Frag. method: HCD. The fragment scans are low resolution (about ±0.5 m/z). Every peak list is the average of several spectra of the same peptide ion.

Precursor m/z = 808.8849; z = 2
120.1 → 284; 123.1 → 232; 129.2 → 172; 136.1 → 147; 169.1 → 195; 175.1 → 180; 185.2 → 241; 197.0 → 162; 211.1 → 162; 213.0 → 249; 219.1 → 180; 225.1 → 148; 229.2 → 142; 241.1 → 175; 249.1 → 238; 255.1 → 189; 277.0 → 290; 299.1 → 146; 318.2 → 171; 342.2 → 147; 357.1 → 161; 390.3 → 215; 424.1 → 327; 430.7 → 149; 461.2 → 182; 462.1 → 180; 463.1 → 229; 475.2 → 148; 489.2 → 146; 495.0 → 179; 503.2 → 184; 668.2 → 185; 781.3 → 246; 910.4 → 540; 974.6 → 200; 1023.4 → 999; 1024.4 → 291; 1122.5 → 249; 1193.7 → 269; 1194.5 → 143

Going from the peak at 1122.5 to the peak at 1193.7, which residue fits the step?
For a gap of 71.2, the match is alanine (A), with residue mass 71.0.

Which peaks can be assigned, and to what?
175.1 y1; 390.3 y3; 668.2 y5; 781.3 y6; 910.4 y7; 1023.4 y8; 1122.5 y9; 1193.7 y10; 277.0 b2; 424.1 b3; 495.0 b4; 503.2 y8-H2O++; 249.1 a2; 136.1 immonium Y; 1024.4 y8 isotope; 1194.5 y10 isotope

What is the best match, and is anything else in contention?
FEM(+15.99)AVIEIYDQSR [0.99]

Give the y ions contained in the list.
y1, y3, y5, y6, y7, y8, y9 and y10.

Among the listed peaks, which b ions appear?
b2, b3 and b4.

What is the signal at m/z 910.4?
mz=910.4; ion=y7; description=the last 7 residues (EIYDQSR), charge 1+

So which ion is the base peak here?
That peak, m/z 1023.4, is y8: the last 8 residues (IEIYDQSR), charge 1+.